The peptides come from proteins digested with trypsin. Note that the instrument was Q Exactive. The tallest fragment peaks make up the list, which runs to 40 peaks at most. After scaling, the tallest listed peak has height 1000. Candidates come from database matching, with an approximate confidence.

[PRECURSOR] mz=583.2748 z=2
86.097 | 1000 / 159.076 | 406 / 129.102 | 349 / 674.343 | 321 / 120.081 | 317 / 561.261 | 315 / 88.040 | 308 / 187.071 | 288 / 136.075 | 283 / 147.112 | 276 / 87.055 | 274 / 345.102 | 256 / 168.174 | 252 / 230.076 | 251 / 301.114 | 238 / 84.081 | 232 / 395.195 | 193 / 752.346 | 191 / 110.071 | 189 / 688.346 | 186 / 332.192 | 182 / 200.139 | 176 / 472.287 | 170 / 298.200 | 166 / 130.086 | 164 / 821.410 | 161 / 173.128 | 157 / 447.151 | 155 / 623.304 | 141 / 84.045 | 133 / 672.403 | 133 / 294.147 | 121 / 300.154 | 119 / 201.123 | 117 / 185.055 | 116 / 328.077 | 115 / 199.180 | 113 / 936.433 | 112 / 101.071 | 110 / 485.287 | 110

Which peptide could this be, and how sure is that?
DANLEEVTM(ox)K
How sure: almost certain
Other candidates: -

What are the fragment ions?
E-H2O immonium = 84.045 | K-NH3 immonium = 84.081 | L/I immonium = 86.097 | N immonium = 87.055 | a1 = 88.040 | y1-H2O = 129.102 | y1-NH3 = 130.086 | y1 = 147.112 | a2 = 159.076 | b2 = 187.071 | y2 = 294.147 | b3 = 301.114 | y3 = 395.195 | y5 = 623.304 | y6-CH4SO = 688.346 | y6 = 752.346
Apparently also in the isolation window: DNDFINDGQK (2+), giving b2 = 230.076 | y3 = 332.192 | b3 = 345.102 | y5 = 561.261 | y6 = 674.343 | y7 = 821.410 | y8 = 936.433